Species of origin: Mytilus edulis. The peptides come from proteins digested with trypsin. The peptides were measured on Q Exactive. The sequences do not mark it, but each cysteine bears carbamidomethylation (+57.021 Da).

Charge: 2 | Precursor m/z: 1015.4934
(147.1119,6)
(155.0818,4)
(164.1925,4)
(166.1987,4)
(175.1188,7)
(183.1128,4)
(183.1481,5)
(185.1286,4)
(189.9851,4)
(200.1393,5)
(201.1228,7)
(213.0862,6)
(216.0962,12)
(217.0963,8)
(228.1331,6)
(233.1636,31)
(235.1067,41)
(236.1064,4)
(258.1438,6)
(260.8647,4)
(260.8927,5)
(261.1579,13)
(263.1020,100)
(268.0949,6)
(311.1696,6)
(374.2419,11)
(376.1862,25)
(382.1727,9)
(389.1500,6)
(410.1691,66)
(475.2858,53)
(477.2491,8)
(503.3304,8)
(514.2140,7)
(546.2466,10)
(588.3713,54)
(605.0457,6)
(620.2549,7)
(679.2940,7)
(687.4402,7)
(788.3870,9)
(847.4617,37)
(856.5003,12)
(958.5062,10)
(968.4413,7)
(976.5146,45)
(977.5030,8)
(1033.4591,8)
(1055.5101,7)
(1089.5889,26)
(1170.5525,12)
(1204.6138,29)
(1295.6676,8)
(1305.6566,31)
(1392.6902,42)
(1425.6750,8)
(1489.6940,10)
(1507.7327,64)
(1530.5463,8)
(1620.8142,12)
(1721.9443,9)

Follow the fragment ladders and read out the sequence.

From precursor m/z 1015.4934 and charge 2+, the neutral mass comes to 2028.972 Da.

y-ion series, C-terminus onward, starting at 19.018 (water plus a proton):
y1 147.1119: +128.0941 = K
y3 374.2419: +227.1300 = a gap that fits A + R, or L/I + N, or Q + V (order open)
y4 475.2858: +101.0439 = T
y5 588.3713: +113.0855 = L/I
y6 687.4402: +99.0689 = V
y7 847.4617: +160.0215 = C(+57.02)
y8 976.5146: +129.0529 = E
y9 1089.5889: +113.0743 = L/I
y10 1204.6138: +115.0249 = D
y11 1305.6566: +101.0428 = T
y12 1392.6902: +87.0336 = S
y13 1507.7327: +115.0425 = D
y14 1620.8142: +113.0815 = L/I
Last y ion to MH+: 409.17 = a stretch of undetermined residues

b series | from N-terminus | start H+ (1.007):
b2 263.1020: +262.0947 = a gap that fits D + F, or M + M (order open)
b3 410.1691: +147.0671 = F

These steps get as far as <262.0947>FLDSTDLECVLT<227.1300>K, leaving the gaps open. Any L could be I.

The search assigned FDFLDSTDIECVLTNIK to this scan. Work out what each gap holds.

FD accounts for the 262.0947 gap (calc. 262.095).
NI accounts for the 227.1300 gap (calc. 227.127).
Peptide mass: 2028.971 Da (calculated).

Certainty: near certain
Ion assignments: 147.1119 [y1+], 200.1393 [internal NI-CO], 216.0962 [internal TN], 228.1331 [internal NI], 233.1636 [internal FL-CO], 235.1067 [a2+], 261.1579 [internal FL], 263.1020 [b2+], 374.2419 [y3+], 376.1862 [internal DFL], 382.1727 [a3+], 389.1500 [internal ECV], 410.1691 [b3+], 475.2858 [y4+], 588.3713 [y5+], 687.4402 [y6+], 847.4617 [y7+], 958.5062 [y8-H2O+], 976.5146 [y8+], 1089.5889 [y9+], 1204.6138 [y10+], 1305.6566 [y11+], 1392.6902 [y12+], 1489.6940 [y13-H2O+], 1507.7327 [y13+], 1620.8142 [y14+]